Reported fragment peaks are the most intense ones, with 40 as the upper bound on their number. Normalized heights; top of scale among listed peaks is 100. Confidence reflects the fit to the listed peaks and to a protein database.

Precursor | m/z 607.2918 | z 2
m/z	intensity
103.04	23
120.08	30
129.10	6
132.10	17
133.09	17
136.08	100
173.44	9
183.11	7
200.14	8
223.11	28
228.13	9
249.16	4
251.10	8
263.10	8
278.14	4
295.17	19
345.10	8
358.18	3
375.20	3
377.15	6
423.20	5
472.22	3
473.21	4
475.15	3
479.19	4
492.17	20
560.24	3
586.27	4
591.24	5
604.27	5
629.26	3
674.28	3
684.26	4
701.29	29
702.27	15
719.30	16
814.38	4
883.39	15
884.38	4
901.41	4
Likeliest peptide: QVFDNDISYI [near certain]
Molecular formula: C55H80N12O19
Bond coverage: 6 of 9
Observed mass: 1212.569 Da
Peak identities:
ion	m/z
imm. F	120.08
y1	132.10
imm. Y	136.08
a2	200.14
internal SY-CO	223.11
b2	228.13
internal SY	251.10
internal FD	263.10
y2	295.17
internal DND	345.10
b3-NH3	358.18
b3	375.20
internal FDN	377.15
b4-H2O	472.22
b4-NH3	473.21
internal FDND	492.17
b5-H2O	586.27
b5	604.27
b6-H2O	701.29
b6-NH3	702.27
b6	719.30
b7-H2O	814.38
b8-H2O	901.41

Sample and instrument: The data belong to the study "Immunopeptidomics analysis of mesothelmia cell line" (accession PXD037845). The origin of the sample is Homo sapiens. Which protease was used? None; the peptides were measured undigested. Acquired on Orbitrap Fusion.